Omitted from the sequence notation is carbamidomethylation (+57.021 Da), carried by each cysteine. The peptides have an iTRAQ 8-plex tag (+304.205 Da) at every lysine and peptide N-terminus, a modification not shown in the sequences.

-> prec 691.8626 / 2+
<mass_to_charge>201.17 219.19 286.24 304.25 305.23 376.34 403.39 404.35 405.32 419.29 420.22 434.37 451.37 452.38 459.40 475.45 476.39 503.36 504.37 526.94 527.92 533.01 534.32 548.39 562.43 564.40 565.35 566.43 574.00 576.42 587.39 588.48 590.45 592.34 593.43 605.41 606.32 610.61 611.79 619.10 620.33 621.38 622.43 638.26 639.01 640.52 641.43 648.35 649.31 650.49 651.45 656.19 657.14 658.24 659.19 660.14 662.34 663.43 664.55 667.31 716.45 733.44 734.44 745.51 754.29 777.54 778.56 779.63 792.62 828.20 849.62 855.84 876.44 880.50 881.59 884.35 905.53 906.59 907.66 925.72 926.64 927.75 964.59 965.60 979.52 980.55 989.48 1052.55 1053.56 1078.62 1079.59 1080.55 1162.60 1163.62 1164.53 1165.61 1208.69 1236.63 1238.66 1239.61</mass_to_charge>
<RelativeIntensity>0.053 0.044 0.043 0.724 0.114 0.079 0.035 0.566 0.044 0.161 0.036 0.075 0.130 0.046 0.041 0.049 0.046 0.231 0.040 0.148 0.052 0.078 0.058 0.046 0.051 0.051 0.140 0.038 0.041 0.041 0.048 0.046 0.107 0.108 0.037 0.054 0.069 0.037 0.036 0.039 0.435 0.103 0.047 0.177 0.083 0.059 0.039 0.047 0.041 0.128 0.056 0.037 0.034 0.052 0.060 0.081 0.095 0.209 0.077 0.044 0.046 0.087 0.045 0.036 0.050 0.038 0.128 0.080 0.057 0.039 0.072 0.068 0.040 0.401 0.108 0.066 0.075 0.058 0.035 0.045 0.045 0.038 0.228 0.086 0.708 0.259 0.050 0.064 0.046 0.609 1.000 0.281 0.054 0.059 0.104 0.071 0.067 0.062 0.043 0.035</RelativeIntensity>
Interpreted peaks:
m/z 304.25: y2
m/z 419.29: y3
m/z 534.32: y4
m/z 605.41: y5
m/z 733.44: y6
m/z 880.50: y7
m/z 979.52: y8
m/z 404.35: b1
m/z 503.36: b2
m/z 650.49: b3
m/z 778.56: b4
m/z 849.62: b5
m/z 964.59: b6
m/z 1079.59: b7
m/z 1208.69: b8
m/z 286.24: y2-H2O
m/z 587.39: y5-H2O
m/z 376.34: a1
m/z 475.45: a2
m/z 405.32: b1 isotope
m/z 420.22: y3 isotope
m/z 504.37: b2 isotope
m/z 651.45: b3 isotope
m/z 734.44: y6 isotope
m/z 779.63: b4 isotope
m/z 881.59: y7 isotope
m/z 965.60: b6 isotope
m/z 980.55: y8 isotope
m/z 1080.55: b7 isotope
Peptide candidates:
  VVFQADDER, probability 0.99
Chemical formula: C53[13C]7H95N16[15N]O20; Theoretical neutral mass: 1381.7144 Da; Precursor mass error: -2.7 ppm; Source protein: Unconventional myosin-Vb (Myo5b, P70569); Precursor neutral mass: 1381.711 Da

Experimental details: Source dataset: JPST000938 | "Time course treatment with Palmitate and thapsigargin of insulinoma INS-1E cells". Sample origin: Rattus rattus. Recorded for this sample: material: INS-1E insulinoma cells; strain: INS-1E. The proteins had been digested by trypsin. Spectra from LTQ Orbitrap Velos, fragmentation method CID. The fragment scans are low resolution (about ±0.5 m/z).